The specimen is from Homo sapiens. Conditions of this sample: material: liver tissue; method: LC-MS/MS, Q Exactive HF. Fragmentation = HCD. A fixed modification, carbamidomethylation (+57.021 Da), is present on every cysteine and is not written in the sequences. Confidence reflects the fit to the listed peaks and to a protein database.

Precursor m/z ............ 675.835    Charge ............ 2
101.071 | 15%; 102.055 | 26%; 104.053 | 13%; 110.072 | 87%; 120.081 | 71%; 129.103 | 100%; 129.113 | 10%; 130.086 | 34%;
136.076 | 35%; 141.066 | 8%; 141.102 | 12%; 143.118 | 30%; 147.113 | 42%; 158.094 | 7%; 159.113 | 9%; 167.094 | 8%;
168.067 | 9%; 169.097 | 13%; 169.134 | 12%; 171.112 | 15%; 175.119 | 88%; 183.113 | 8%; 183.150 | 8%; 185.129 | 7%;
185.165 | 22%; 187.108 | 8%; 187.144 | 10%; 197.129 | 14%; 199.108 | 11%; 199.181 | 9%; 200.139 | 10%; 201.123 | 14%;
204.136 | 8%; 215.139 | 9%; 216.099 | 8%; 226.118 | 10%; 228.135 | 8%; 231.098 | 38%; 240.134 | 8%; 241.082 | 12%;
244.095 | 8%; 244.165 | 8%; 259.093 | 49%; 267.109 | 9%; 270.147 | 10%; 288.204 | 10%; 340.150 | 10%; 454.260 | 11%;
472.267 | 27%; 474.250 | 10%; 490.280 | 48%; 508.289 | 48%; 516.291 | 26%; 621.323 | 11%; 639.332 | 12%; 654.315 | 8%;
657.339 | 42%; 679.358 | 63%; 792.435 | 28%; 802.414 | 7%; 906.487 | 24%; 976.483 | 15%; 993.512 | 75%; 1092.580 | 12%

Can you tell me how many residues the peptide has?
A total of 11 residues.

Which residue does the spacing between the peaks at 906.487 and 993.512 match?
Difference 87.025, in line with serine (S) (residue mass 87.032).

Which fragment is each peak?
102.055 [a1], 129.113 [immonium R], 136.076 [immonium Y], 158.094 [y1-NH3], 175.119 [y1], 231.098 [a2], 241.082 [b2-H2O], 259.093 [b2], 288.204 [y2], 340.150 [b3-H2O], 516.291 [y4], 654.315 [b6-H2O], 679.358 [y5], 792.435 [y6], 906.487 [y7], 976.483 [y8-NH3], 993.512 [y8], 1092.580 [y9]

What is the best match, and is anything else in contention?
EEVSNLYNNIR [0.99]

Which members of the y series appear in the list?
y1, y2, y4, y5, y6, y7, y8 and y9.

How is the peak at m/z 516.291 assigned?
Identity of m/z 516.291: y4 - the last 4 residues (NNIR), charge 1+.

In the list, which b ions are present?
b2.

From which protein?
E3 UFM1-protein ligase 1 (UFL1, O94874), residues 542 to 552.